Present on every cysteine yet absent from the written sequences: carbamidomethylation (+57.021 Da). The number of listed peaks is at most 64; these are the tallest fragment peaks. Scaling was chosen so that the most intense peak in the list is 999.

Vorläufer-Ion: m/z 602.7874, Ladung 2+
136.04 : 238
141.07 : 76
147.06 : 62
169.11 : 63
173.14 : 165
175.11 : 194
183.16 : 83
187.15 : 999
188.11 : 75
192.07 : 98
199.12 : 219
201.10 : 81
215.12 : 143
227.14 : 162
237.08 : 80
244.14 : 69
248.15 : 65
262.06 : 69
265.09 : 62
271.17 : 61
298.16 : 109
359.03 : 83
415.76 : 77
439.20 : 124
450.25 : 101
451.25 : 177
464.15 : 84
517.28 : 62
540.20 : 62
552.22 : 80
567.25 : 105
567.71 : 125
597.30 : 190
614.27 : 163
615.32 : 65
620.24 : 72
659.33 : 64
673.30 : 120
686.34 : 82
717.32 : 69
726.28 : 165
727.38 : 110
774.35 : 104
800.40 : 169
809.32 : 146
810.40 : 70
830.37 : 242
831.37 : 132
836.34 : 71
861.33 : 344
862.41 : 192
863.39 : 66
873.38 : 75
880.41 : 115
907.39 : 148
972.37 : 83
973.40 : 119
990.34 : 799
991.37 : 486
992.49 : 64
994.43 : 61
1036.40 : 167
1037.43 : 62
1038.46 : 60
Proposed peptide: TIESCYYIR
Reliability: near certain, 99%
Calculated monoisotopic mass: 1203.5594 Da
Mass error: +0.7 ppm
Intensity explained: 50%
Backbone bonds with an ion: 7 of 8
Species: Trichodesmium erythraeum
Precursor neutral mass: 1203.560 Da
Fragment assignments:
136.04,Imm-Y
175.11,y1
187.15,a2
215.12,b2
271.17,y2-NH3
451.25,y3
552.22,y8++
597.30,y4-NH3
614.27,y4
615.32,y4 M+1
726.28,a6
774.35,y5
861.33,y6
862.41,y6 M+1
972.37,y7-H2O
973.40,y7-NH3
990.34,y7
991.37,y7 M+1

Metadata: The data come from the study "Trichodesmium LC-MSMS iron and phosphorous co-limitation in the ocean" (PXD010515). Organism of origin: Trichodesmium erythraeum IMS101. The sample: strain: IMS101. Proteins were proteolysed with trypsin. MS instrument: Orbitrap Fusion. MS2 resolution: low (0.5 m/z tolerance).